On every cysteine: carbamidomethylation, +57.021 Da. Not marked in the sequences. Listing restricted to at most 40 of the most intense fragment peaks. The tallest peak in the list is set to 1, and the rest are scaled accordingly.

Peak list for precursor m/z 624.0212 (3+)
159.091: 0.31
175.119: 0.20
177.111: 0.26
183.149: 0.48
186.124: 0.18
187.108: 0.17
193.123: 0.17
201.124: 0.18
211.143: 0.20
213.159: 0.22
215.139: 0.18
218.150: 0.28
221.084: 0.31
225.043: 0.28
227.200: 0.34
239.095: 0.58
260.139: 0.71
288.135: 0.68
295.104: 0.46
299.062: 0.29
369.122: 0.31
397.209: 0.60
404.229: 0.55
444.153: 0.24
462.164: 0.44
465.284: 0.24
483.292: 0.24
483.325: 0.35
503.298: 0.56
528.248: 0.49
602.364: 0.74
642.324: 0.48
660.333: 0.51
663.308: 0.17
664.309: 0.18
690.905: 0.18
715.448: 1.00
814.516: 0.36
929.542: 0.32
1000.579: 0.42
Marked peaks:
159.091,imm. W
183.149,internal PI-CO
201.124,y2-NH3
211.143,internal PI
213.159,internal VI
215.139,internal IT
218.150,y2
260.139,a2
288.135,b2
397.209,internal PIAD
404.229,y3
503.298,y4
602.364,y5
642.324,b6-H2O
660.333,b6
715.448,y6
814.516,y7
929.542,y8
1000.579,y9
Possible sequences: {"TWITSAPIADVIVVWAK": "almost certain, 99%"}
Mods: none | Share of listed intensity explained: 59% | Backbone bonds with an ion: 10 of 16 | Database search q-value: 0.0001 | Source protein: glutaryl-CoA dehydrogenase (ETF) (152078_at, Q9VMC6) | Organism: Drosophila melanogaster | Precursor neutral mass: 1869.042 Da | Stretches of unproven order: T1-W2, I3-A6, P7-I8, A16-K17

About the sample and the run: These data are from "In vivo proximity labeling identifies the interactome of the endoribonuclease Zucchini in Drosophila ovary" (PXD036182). The specimen is from Drosophila melanogaster. Sample conditions: material: ovary; genotype: transgenic Zucchini-TurboID; treatment: bait: Zucchini-TurboID; extract: streptavidin-enriched biotinylated peptides. Proteolysis: trypsin. Fragmentation: HCD; instrument: Orbitrap Eclipse.